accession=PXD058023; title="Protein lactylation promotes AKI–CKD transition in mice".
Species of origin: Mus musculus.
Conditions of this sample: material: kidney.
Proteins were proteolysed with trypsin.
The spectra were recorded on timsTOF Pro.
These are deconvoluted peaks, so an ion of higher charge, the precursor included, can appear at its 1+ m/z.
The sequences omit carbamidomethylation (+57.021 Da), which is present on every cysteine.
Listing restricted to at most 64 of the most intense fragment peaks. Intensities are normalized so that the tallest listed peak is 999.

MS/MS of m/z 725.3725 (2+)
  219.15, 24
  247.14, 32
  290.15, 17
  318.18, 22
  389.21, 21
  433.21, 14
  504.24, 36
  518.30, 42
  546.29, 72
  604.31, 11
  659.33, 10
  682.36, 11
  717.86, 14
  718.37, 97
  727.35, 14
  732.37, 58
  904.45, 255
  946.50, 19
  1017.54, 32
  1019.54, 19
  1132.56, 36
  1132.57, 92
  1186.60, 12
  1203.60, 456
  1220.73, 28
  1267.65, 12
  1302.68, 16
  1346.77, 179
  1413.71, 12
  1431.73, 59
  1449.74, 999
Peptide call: FVADLWK[hydroxyisobutyryl]DVDR
Confidence: good
Other contenders: nothing close
Mods: hydroxyisobutyrylation on K7 | Formula: C67H100N16O20 | Monoisotopic mass: 1448.7300 Da | Precursor mass error: +0.3 ppm | Explained intensity: 85% | Bonds covered: 9 of 10 | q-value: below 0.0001 | Species: Mus musculus | Residues whose order the peaks leave open: D10-R11
Peaks accounted for:
| m/z | ion |
|---|---|
| 290.15 | y2 |
| 389.21 | y3 |
| 504.24 | y4 |
| 718.37 | y5 |
| 904.45 | y6 |
| 1017.54 | y7 |
| 1132.57 | y8 |
| 1203.60 | y9 |
| 1302.68 | y10 |
| 247.14 | b2 |
| 318.18 | b3 |
| 433.21 | b4 |
| 546.29 | b5 |
| 732.37 | b6 |
| 946.50 | b7 |
| 219.15 | a2 |
| 518.30 | a5 |
| 1449.74 | precursor |